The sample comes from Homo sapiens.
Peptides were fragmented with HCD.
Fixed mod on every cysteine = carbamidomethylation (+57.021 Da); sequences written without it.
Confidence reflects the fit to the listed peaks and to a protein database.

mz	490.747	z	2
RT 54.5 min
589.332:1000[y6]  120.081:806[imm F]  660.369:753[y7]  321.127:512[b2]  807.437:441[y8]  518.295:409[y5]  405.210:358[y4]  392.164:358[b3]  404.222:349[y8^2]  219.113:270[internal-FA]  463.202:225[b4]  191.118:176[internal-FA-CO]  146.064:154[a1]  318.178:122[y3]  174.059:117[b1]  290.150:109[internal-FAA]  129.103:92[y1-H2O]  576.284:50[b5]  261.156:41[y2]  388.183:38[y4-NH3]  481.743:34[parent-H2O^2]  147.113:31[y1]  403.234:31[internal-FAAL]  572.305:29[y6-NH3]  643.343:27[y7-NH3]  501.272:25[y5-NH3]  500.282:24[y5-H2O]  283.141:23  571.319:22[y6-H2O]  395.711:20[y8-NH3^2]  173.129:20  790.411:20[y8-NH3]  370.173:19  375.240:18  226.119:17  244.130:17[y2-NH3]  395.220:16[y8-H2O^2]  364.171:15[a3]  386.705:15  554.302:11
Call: [Acetyl]-MFAALSGNK, 99%
Monoisotopic mass: 979.4797 Da
Organism: Homo sapiens
Order not fixed by the main ion series: none